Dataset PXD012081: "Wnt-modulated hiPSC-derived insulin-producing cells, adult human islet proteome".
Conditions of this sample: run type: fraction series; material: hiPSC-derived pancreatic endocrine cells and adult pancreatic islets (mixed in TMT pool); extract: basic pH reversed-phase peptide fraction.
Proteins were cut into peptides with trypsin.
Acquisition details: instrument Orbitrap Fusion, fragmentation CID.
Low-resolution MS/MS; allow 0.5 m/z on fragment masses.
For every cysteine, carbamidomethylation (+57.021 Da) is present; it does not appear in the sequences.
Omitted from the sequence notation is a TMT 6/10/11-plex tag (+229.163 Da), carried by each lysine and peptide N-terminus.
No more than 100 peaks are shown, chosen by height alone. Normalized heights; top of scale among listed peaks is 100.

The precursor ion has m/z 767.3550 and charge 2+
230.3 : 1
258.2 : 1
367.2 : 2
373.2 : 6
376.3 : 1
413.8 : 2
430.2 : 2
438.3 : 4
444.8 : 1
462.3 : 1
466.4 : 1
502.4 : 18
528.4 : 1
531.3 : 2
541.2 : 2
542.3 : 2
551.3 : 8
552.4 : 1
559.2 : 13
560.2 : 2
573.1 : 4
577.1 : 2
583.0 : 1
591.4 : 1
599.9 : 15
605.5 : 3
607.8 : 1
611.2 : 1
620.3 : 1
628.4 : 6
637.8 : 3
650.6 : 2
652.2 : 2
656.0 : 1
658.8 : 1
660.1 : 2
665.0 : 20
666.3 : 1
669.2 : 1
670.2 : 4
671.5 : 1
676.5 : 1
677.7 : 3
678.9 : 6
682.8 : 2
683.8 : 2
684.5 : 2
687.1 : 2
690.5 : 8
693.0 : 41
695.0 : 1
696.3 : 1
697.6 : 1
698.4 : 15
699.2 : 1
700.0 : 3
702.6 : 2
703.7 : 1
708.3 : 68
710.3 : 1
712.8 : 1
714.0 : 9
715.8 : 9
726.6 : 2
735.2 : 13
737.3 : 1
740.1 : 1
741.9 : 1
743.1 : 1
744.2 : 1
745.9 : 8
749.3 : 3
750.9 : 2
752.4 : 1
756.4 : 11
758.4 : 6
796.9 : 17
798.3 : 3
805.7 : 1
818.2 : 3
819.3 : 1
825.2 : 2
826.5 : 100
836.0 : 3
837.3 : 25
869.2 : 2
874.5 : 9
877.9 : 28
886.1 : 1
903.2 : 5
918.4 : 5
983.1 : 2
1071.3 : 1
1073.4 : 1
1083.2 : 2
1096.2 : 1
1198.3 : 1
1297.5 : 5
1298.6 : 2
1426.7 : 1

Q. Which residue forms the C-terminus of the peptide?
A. M, that is, methionine.

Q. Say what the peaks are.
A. y6 at 708.3; b1 +H at 367.2; b2 +A at 438.3; b3 +L at 551.3; b4 +F at 698.4; b5 +Q at 826.5; b8²⁺ +PCD at 599.9; b9²⁺ +G at 628.4; b10²⁺ +E at 693.0; y7-H2O at 818.2; precursor-H2O²⁺ at 758.4; b3 13C at 552.4; b4 13C at 699.2; y7-H2O 13C at 819.3

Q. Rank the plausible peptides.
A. HALFQPCDGEM
Assignment confidence: 0.99
Lower-ranked matches: none

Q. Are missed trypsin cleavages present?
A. Zero missed sites.